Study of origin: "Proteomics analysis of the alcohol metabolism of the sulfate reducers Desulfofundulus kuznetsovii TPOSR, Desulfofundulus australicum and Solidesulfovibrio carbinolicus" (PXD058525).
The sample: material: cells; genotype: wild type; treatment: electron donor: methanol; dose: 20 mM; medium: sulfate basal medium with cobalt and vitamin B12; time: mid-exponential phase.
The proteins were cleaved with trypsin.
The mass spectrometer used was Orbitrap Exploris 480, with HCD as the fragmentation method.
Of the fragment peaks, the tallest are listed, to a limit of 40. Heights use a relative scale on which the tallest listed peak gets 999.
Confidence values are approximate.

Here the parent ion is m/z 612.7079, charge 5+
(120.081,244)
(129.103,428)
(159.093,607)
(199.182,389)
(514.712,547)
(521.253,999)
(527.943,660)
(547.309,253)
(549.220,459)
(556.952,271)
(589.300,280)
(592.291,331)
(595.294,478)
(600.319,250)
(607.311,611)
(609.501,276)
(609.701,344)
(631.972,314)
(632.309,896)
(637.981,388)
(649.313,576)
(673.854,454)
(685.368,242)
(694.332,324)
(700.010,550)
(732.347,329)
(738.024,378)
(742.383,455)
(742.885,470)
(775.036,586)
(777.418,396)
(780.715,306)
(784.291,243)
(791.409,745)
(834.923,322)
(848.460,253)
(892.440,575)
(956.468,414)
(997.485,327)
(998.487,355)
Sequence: KLYDSLGANWQDGQHFQRPPGFENVR
Certainty: probable, 90%
Runners-up: none in contention
Theoretical neutral mass: 3058.4798 Da
Explained intensity: 44%
Bond coverage: 11 of 25
Observed mass: 3058.503 Da
Order not fixed by the main ion series: K1-S5, G13-Q14, Q17-R26
Labelled peaks: {"F immonium": 120.081, "W immonium": 159.093, "y14+++": 556.952, "b5-H2O": 589.300, "y15+++": 595.294, "y10++": 600.319, "b5": 607.311, "y16+++": 637.981, "y11++": 673.854, "y17+++": 700.010, "y18+++": 738.024, "y12++": 742.383, "y12++ isotope": 742.885, "b7": 777.418, "y20+++": 780.715, "y14++": 834.923, "b8": 848.460, "y15++": 892.440, "y16++": 956.468}